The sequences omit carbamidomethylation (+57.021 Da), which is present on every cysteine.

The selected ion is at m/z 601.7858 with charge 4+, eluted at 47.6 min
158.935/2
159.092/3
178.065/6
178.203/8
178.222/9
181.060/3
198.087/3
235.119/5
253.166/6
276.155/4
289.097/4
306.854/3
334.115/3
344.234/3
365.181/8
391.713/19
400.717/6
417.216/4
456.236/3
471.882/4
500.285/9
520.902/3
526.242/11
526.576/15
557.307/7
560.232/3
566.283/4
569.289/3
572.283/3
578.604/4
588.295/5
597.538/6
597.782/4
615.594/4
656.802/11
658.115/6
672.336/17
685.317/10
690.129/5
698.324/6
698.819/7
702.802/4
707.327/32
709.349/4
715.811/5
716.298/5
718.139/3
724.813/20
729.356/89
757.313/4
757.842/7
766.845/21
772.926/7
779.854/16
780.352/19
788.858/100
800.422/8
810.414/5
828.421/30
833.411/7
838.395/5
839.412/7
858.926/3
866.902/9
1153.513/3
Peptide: LRTEGDGVYTLNNEKQWTNK + a calcium ion in place of two protons (+37.947 Da) (site open) (40%); else something else (60%)
Precursor neutral mass: 2403.114 Da
What each peak is:
159.09 → immonium W
253.17 → b2-NH3
365.18 → b7^2
471.88 → y11^3
500.29 → b4
526.24 → y12^3
526.58 → y12^3 M+1
557.31 → b5
597.54 → precursor-NH3^4
656.80 → y10^2
672.34 → b6
698.32 → y11-H2O^2
698.82 → y11-NH3^2
707.33 → y11^2
729.36 → b7
779.85 → y12-H2O^2
780.35 → y12-NH3^2
788.86 → y12^2
810.41 → b8-H2O
828.42 → b8
838.40 → y13^2
866.90 → y14^2

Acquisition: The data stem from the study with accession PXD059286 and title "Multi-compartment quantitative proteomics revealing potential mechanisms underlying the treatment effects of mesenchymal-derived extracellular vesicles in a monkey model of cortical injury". The sample was taken from Macaca mulatta. Sample conditions: material: depleted plasma; health: cortical injury of primary motor cortex; time: 14 days after injury (before second infusion). The protein sample was treated with trypsin for digestion. Fragmentation by HCD; spectra measured on Orbitrap Fusion Lumos.